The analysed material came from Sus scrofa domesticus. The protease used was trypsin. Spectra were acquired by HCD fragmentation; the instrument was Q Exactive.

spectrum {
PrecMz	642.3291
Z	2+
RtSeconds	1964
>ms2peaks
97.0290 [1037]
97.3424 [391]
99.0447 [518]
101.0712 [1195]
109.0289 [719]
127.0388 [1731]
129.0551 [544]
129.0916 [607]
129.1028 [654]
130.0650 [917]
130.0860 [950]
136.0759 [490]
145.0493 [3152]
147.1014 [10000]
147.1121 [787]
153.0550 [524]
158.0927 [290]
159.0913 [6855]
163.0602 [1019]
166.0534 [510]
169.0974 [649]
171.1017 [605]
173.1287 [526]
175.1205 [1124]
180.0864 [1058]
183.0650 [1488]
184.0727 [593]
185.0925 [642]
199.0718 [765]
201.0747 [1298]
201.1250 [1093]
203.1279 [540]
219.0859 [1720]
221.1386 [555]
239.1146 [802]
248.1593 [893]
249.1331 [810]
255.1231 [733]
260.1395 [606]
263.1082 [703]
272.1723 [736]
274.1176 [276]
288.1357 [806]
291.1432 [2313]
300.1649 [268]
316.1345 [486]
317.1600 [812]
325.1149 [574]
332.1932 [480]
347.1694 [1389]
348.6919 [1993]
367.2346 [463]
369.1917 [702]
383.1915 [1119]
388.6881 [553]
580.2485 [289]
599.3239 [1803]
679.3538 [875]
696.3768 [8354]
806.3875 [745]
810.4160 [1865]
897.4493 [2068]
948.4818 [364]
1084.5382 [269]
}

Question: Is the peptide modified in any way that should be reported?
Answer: Modifications to report: none.

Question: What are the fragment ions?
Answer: y1 +R at 175.1205; y6 at 599.3239; y6^2 at 300.1649; y7 +P at 696.3768; y7^2 at 348.6919; y8 +N at 810.4160; y9 +S at 897.4493; b2 +VT at 201.1250; y1-NH3 at 158.0927; y7-NH3 at 679.3538; b3-H2O at 369.1917; a2 at 173.1287; imm Q at 101.0712; imm W at 159.0913

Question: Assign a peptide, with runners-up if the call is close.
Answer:
  VTWSNPPAQGAR | 0.99

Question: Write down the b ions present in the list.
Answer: b2.

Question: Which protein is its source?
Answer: Aspartate aminotransferase, cytoplasmic (GOT1, P00503), residues 294 to 305; number of other genes with the same peptide: 2.